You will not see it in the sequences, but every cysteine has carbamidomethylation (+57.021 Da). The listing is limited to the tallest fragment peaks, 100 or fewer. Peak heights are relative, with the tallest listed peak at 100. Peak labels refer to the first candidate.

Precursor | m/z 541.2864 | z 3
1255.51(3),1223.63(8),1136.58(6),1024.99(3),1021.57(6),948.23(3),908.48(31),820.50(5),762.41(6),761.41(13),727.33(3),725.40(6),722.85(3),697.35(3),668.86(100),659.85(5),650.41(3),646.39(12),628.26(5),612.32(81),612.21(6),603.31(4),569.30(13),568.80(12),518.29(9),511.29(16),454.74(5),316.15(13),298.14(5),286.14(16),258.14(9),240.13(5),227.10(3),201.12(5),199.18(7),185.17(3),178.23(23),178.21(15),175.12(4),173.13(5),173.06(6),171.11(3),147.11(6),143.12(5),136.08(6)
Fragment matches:
mz,ion
147.11,y1 +K
518.29,y3 +K(+114.04)E
646.39,y4 +K
761.41,y5 +D
908.48,y6 +F
454.74,y6²⁺
1021.57,y7 +I
511.29,y7²⁺
568.80,y8²⁺ +D
1223.63,y9 +S
612.32,y9²⁺
668.86,y10²⁺ +I
725.40,y11²⁺ +I
173.06,b2 +DG
286.14,b3 +I
603.31,y9-H2O²⁺
659.85,y10-H2O²⁺
258.14,a3
143.12,internal GI-CO
171.11,internal GI
173.13,internal IS-CO
201.12,internal IS
298.14,internal ISD-H2O
316.15,internal ISD
569.30,y8²⁺ M+1
Top hit: DGIISDIFDKK(+114.04)EK [95%]
Modifications: a diglycine remnant of ubiquitin on K11
Elemental formula: C71H116N18O25
Calculated monoisotopic mass: 1620.8359 Da
Error: +0.9 ppm
Matched intensity: 77%
Backbone bonds with an ion: 10 of 12
Protein match: Interferon-induced, double-stranded RNA-activated protein kinase (EIF2AK2, P19525)
Position in protein: 500-512
Protein's organism: Homo sapiens
Stretches of unproven order: D1-G2, K11-E12

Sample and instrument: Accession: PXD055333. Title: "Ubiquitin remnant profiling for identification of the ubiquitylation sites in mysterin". The sample under study is from Homo sapiens. The protein sample was treated with trypsin for digestion. MS/MS on Orbitrap Fusion Lumos, fragmentation by HCD.